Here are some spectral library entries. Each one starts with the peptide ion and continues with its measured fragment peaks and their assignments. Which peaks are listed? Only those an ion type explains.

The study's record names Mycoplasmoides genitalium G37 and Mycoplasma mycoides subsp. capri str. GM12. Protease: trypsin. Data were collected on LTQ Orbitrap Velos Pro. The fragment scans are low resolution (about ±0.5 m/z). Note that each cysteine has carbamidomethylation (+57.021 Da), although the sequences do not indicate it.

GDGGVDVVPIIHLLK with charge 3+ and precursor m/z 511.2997
269.0	49	b4-H2O
368.2	143	b5-H2O
386.2	24	b5
483.2	21	b6-H2O
574.2	22	y10++
582.3	47	b7-H2O
833.5	142	y7
932.7	94	y8
1146.7	999	y10
1245.8	239	y11
1302.9	43	y12
1359.9	429	y13
Confidence in the match: confident